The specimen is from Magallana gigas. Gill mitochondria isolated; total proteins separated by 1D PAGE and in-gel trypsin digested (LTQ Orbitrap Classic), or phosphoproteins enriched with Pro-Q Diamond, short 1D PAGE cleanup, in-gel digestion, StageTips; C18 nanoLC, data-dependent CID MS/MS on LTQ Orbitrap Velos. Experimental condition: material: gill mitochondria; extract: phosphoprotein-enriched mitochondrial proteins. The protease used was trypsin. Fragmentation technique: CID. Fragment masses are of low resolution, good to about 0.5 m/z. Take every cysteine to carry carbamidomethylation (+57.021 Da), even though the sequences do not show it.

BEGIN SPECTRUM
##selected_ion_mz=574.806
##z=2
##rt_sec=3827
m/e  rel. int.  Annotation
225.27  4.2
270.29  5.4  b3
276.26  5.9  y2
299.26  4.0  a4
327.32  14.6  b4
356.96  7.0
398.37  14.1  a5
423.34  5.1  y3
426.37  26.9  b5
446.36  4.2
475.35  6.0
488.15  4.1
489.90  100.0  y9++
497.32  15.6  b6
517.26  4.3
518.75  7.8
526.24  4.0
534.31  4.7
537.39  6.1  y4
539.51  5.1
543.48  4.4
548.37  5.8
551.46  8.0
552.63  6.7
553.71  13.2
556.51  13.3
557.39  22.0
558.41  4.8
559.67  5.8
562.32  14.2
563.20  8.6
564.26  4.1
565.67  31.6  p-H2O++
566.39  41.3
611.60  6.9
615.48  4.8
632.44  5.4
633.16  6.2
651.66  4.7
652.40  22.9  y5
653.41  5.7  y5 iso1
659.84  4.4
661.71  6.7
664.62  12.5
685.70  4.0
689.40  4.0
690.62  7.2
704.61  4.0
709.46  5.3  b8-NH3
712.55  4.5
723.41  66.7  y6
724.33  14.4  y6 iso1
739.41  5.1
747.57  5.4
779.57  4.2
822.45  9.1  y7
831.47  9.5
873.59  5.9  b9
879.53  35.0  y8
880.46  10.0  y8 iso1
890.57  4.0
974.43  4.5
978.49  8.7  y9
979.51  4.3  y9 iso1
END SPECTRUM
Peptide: AVVGVADNFTR
Conf.: 99%
Modifications: none | Chemical formula: C50H81N15O16 | Monoisotopic mass: 1147.5986 Da | Backbone bonds with an ion: 8 of 10 | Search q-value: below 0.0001 | Order not fixed by the main ion series: A1-V2, T10-R11